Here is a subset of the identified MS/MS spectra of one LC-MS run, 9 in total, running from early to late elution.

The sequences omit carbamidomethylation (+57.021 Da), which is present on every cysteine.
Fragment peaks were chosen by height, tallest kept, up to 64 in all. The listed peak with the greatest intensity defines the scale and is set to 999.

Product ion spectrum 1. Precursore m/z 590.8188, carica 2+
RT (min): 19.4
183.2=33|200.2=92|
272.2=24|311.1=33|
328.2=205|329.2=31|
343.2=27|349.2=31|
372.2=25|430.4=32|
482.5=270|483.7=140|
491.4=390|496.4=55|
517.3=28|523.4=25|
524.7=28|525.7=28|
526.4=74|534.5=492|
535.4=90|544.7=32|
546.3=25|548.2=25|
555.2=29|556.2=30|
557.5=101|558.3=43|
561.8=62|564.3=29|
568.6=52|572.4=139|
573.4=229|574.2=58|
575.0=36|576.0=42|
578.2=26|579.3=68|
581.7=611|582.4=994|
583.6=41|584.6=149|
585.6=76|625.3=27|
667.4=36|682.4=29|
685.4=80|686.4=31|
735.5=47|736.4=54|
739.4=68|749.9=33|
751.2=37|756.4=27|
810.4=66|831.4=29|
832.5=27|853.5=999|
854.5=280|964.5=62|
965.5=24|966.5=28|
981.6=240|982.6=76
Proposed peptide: AQQPAPASSPVK - 0.99
Modifications: none
Formula: C51H85N15O17
Error: -1.5 ppm
Share of listed intensity explained: 50%
From protein: Myocardin-related transcription factor A (Mrtfa, Q8K4J6)
Marked peaks: 183.2 b2-NH3, 200.2 b2, 311.1 b3-NH3, 328.2 b3, 343.2 y3, 430.4 y4, 482.5 y10-H2O++, 491.4 y10++, 496.4 b5, 517.3 y5, 581.7 p-H2O++, 667.4 y7-H2O, 685.4 y7, 686.4 y7 13C, 756.4 y8, 810.4 a9, 853.5 y9, 854.5 y9 13C, 964.5 y10-NH3, 965.5 y10-NH3 13C, 981.6 y10, 982.6 y10 13C

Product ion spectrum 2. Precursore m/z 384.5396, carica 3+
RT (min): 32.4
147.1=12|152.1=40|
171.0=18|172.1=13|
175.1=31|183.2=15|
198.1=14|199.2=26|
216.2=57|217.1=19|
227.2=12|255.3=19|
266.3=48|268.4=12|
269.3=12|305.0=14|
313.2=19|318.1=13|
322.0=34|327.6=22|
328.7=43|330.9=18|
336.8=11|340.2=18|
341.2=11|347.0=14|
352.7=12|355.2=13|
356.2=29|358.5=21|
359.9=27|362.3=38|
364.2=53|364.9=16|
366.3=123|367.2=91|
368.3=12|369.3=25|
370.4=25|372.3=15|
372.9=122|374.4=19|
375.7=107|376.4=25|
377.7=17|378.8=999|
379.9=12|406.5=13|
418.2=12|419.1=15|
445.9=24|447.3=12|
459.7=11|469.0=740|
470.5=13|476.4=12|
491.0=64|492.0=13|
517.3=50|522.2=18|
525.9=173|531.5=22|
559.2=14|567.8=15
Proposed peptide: TNYLELDRK - 0.99
Modifications: none
Formula: C50H82N14O17
Error: -1.1 ppm
Share of listed intensity explained: 57%
From protein: Syntaxin-binding protein 3 (Stxbp3, Q60770)
Marked peaks: 216.2 b2, 266.3 y4++, 378.8 p-H2O+++, 469.0 y7++, 525.9 y8++, 531.5 y4

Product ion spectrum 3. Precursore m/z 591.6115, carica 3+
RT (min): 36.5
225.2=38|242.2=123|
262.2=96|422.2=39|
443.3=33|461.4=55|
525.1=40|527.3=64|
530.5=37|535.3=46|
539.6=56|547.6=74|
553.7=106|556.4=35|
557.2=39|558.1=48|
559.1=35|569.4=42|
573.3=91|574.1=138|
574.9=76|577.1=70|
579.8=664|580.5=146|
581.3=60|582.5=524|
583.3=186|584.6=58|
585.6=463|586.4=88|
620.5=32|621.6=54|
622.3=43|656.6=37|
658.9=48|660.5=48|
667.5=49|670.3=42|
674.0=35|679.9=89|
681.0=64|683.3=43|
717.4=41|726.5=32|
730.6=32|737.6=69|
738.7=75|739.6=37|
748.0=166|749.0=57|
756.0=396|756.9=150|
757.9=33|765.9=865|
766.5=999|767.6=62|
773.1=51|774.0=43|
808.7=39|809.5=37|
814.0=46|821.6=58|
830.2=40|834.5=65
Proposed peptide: IFTVAQM(+15.99)DDNSIQM(+15.99)K - 0.90
Modifications: oxidation on M7 and oxidation on M14
Formula: C74H121N19O27S2
Error: +0.3 ppm
Share of listed intensity explained: 11%
Marked peaks: 422.2 y3, 461.4 b4, 535.3 y4, 585.6 p-H2O+++, 622.3 y5, 748.0 y13-H2O++

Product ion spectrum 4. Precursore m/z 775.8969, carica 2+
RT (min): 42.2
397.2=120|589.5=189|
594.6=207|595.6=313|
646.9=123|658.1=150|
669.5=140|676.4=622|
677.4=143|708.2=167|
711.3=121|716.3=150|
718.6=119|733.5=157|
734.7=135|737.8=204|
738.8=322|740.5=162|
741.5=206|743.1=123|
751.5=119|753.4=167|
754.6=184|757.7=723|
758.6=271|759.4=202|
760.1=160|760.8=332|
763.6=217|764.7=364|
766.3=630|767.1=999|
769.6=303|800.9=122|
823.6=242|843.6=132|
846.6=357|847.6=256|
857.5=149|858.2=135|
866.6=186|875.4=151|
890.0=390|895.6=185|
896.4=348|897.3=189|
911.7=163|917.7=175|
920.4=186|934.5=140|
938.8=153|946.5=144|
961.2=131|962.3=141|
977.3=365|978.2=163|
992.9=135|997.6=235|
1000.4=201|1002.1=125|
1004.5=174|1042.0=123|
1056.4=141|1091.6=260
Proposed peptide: AEASTSSAAVSSLIEK - 0.90
Modifications: none
Formula: C64H111N17O27
Error: -2.8 ppm
Share of listed intensity explained: 23%
From protein: FYVE, RhoGEF and PH domain-containing protein 1 (Fgd1, P52734)
Marked peaks: 589.5 y5, 676.4 y6, 677.4 y6 13C, 740.5 y15++, 767.1 p-H2O++, 846.6 y8, 857.5 b10-H2O, 875.4 b10, 917.7 y9, 1004.5 y10, 1091.6 y11

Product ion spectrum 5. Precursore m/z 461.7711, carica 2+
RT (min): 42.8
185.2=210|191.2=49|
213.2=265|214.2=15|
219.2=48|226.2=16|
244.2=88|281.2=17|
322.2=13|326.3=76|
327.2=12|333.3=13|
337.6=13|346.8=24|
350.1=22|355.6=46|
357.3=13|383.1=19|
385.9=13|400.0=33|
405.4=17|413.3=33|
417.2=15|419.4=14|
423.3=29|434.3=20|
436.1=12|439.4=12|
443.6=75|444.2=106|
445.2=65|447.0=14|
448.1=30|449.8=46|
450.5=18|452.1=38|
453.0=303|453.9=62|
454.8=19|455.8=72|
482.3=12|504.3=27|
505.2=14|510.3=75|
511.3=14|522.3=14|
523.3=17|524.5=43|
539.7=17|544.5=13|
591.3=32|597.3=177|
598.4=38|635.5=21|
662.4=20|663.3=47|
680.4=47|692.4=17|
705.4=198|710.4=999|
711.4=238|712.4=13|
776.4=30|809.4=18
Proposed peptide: LVLSSTFR - 0.99
Modifications: none
Formula: C42H71N11O12
Error: -0.8 ppm
Share of listed intensity explained: 59%
Marked peaks: 185.2 a2, 213.2 b2, 326.3 b3, 413.3 b4, 423.3 y3, 453.0 p-H2O++, 510.3 y4, 511.3 y4 13C, 597.3 y5, 598.4 y5 13C, 710.4 y6, 711.4 y6 13C

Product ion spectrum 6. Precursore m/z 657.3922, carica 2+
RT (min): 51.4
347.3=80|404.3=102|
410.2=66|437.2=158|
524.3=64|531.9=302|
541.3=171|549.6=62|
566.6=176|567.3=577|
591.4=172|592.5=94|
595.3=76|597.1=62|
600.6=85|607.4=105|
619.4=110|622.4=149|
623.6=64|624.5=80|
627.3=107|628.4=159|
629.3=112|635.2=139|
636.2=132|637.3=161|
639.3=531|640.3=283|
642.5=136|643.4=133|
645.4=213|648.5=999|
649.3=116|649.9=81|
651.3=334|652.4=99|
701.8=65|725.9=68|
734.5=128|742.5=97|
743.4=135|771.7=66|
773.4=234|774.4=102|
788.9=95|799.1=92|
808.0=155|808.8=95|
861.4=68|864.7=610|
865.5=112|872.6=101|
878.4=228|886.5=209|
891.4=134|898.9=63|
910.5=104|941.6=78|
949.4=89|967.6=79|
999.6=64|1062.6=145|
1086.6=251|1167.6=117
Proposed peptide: NISLLIQQGTVK - 0.99
Modifications: none
Formula: C58H104N16O18
Error: -1.2 ppm
Share of listed intensity explained: 29%
From protein: Lysosomal-trafficking regulator (Lyst, P97412)
Marked peaks: 347.3 y3, 404.3 y4, 410.2 b4-H2O, 524.3 b5-NH3, 541.3 b5, 600.6 y11++, 637.3 b6-NH3, 648.5 p-H2O++, 773.4 y7, 774.4 y7 13C, 886.5 y8, 910.5 b8, 949.4 b9-H2O, 967.6 b9, 999.6 y9, 1086.6 y10, 1167.6 b11

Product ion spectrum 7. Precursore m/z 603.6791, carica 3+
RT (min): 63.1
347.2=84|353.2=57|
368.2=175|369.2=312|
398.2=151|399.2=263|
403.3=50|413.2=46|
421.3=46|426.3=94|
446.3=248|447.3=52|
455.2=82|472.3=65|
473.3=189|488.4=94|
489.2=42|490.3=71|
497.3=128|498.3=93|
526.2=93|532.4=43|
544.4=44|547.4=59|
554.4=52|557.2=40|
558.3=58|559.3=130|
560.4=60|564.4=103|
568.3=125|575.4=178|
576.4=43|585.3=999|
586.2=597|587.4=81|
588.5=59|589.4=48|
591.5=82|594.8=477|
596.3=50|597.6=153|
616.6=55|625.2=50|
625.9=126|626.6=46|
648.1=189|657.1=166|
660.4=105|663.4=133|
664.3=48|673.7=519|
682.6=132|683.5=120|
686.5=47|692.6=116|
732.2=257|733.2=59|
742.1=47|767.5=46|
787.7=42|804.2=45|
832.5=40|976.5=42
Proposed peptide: LAAAVAGPGGLTGLTLVDGR - 0.90
Modifications: none
Formula: C79H137N23O25
Error: -0.1 ppm
Share of listed intensity explained: 31%
From protein: Ubiquitin carboxyl-terminal hydrolase 24 (Usp24, B1AY13)
Marked peaks: 347.2 y3, 426.3 b5, 446.3 y4, 447.3 y4 13C, 490.3 b12++, 497.3 b6, 554.4 b7, 559.3 y5, 560.4 y5 13C, 575.4 b14++, 625.9 b15++, 657.1 y14++, 660.4 y6, 673.7 b16-H2O++, 682.6 b16++, 692.6 y15++, 732.2 b17++, 742.1 y16++

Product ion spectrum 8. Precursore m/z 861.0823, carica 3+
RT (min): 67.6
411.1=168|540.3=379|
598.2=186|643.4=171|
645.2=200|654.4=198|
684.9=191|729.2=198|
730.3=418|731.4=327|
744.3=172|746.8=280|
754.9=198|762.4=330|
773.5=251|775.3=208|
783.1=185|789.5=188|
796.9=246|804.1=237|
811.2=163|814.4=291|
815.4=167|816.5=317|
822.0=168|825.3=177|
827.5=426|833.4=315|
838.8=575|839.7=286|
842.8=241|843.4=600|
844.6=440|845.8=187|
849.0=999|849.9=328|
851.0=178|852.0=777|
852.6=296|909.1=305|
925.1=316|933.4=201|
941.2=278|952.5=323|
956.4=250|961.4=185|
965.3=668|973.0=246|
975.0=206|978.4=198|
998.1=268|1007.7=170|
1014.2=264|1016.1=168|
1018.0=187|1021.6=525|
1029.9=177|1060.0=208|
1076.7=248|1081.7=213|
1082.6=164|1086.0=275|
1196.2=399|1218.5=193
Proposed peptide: QWNLTSPSEETLNEGEILEYTK - 0.90
Modifications: none
Formula: C113H173N27O42
Error: +0.7 ppm
Share of listed intensity explained: 20%
From protein: Calmodulin-regulated spectrin-associated protein 2 (Camsap2, Q8C1B1)
Marked peaks: 411.1 y3 or b3-H2O, 540.3 y4, 643.4 b5, 730.3 b6, 827.5 b7, 952.5 y8, 965.3 b17++, 1021.6 b18++, 1081.7 y9, 1082.6 y9 13C, 1086.0 b19++

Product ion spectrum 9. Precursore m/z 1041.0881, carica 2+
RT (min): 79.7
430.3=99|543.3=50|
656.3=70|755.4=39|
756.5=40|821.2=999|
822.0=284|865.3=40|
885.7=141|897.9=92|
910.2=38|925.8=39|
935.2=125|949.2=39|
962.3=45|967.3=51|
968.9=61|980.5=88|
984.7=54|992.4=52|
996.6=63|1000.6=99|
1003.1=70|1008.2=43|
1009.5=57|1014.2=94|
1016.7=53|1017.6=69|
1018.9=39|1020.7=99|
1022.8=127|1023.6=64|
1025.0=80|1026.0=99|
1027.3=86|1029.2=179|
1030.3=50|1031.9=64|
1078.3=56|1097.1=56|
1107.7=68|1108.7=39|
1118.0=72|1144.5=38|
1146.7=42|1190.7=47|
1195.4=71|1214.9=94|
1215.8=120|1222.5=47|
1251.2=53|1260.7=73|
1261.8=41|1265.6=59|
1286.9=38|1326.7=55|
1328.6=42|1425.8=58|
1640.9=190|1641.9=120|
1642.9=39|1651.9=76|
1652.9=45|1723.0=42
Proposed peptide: IVVEPPDAASFTVVLLAPSR - 0.99
Modifications: none
Formula: C96H157N23O28
Error: +2.3 ppm
Share of listed intensity explained: 41%
From protein: Ras-specific guanine nucleotide-releasing factor 2 (Rasgrf2, P70392)
Marked peaks: 430.3 y4, 543.3 y5, 656.3 y6, 755.4 y7, 821.2 y16++ or b8, 885.7 y17++, 935.2 y18++, 984.7 y19++, 1260.7 y12, 1261.8 y12 13C, 1326.7 b13, 1425.8 b14, 1640.9 y16, 1641.9 y16 13C, 1651.9 b16, 1652.9 b16 13C, 1723.0 b17

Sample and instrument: Organism: Mus musculus. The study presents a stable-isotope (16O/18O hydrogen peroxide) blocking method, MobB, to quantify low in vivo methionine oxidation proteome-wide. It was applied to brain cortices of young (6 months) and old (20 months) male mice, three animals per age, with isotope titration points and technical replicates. Conditions of this sample: strain: C57BL/6; material: brain cortex. The proteins underwent trypsin digestion. The instrument was Orbitrap Fusion Lumos, and the fragmentation method was CID. Fragment m/z values are accurate only to about 0.5.